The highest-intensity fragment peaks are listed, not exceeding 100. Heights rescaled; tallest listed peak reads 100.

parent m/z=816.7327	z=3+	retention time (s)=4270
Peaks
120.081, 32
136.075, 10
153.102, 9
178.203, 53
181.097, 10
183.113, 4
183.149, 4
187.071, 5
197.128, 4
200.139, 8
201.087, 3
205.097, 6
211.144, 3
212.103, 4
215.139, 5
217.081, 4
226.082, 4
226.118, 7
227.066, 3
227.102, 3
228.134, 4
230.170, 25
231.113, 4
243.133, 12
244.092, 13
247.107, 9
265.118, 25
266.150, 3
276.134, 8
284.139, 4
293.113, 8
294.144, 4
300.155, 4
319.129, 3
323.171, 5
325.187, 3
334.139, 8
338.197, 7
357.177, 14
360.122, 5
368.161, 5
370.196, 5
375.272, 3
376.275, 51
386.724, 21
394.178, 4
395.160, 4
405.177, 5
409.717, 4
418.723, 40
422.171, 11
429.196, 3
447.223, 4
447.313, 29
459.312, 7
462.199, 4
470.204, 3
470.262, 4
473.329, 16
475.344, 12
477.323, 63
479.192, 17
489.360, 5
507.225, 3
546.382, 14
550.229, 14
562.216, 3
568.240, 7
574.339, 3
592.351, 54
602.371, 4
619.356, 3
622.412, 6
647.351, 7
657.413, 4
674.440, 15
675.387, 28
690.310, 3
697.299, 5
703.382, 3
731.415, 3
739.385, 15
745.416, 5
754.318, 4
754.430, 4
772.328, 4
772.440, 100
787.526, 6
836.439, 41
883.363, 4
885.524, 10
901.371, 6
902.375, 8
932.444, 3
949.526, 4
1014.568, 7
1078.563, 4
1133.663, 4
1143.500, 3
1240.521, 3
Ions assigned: 120.081 = F immonium; 136.075 = Y immonium; 183.149 = LP-CO internal; 187.071 = GE internal; 200.139 = NI-CO internal; 205.097 = FG internal; 211.144 = LP internal; 215.139 = EI-CO internal; 217.081 = DT internal; 226.082 = EN-H2O internal; 228.134 = NI internal; 230.170 = cleaved tag; 243.133 = EI internal; 244.092 = EN internal; 265.118 = a2; 276.134 = FGA internal; 293.113 = b2; 300.155 = GEI internal; 334.139 = FGE internal; 338.197 = y4-CH4SO^2+; 357.177 = IEN internal; 360.122 = PM(+15.99)D internal; 368.161 = YFG internal; 370.196 = y4^2+; 376.275 = y1; 386.724 = y5-CH4SO^2+; 405.177 = AFGE internal; 409.717 = y5-H2O^2+; 418.723 = y5^2+; 422.171 = b3-H2O; 429.196 = GEIE internal; 447.223 = FGEI internal; 459.312 = y2-H2O; 470.262 = IENI internal; 477.323 = y2; 479.192 = b4-H2O; 550.229 = b5-H2O; 568.240 = b5; 574.339 = y3-H2O; 592.351 = y3; 675.387 = y4-CH4SO; 697.299 = b6-H2O; 739.385 = y4; 754.318 = b7-H2O; 772.328 = b7; 772.440 = y5-CH4SO; 836.439 = y5; 883.363 = b8-H2O; 885.524 = y6-CH4SO; 901.371 = b8; 949.526 = y6; 1014.568 = y7-CH4SO; 1078.563 = y7; 1143.500 = b10; 1240.521 = b11-NH3
ID: EYFGAFGEIENIELPM(+15.99)DTK(+229.16)
Reliability: 0.99
PTMs: oxidation on M16 and a TMT 6/10/11-plex tag on K19
Elemental formula: C108[13C]4H167N22[15N]O36S
Precursor error: -0.3 ppm
Share of listed intensity explained: 71%
Backbone bonds with an ion: 12 of 18
Precursor neutral mass: 2447.176 Da
Order not fixed by the main ion series: E1-Y2, F3-A5, F6-G7, I9-E10, N11-I12

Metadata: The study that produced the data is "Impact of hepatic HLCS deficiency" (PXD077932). Sample origin: Mus musculus. Sample conditions: run type: fraction series; material: liver; genotype: Hlcs floxed; time: 24 h fasted; tmt mix: eGFP-injected control and iCre-injected Hlcs liver knockout; fraction: 18. Digested with trypsin. These are HCD spectra acquired on Orbitrap Fusion Lumos.